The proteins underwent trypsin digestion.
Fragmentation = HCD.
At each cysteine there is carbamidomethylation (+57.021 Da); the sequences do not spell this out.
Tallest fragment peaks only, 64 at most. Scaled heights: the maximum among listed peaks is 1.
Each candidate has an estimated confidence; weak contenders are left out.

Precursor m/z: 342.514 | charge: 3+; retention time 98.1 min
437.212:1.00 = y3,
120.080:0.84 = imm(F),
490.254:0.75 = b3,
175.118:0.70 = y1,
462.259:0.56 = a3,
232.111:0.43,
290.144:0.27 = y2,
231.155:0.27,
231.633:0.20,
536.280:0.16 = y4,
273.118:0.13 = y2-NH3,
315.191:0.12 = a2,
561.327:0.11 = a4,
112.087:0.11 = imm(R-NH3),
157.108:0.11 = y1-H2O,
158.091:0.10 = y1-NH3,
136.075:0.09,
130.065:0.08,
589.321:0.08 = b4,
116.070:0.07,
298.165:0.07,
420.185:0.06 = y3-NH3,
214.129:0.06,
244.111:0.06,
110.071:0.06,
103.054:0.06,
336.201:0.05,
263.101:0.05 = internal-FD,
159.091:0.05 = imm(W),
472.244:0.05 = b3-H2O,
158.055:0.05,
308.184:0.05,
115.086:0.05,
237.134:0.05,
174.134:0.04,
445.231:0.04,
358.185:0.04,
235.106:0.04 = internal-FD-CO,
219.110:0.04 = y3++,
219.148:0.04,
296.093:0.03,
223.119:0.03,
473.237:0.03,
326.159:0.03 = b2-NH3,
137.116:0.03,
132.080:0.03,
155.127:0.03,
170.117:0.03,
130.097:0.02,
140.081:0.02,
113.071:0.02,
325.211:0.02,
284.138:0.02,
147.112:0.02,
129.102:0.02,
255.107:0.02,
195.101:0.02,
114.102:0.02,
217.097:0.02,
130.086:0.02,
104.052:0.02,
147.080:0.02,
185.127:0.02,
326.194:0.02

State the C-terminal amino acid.
The residue is arginine (R).

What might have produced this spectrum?
1) RWFVFDR - probable

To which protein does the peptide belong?
Pleckstrin homology-like domain family B member 1 (PHLDB1, Q86UU1), residues 1276 to 1282; it is shared, with other genes numbering 1.

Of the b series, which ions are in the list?
b3 and b4.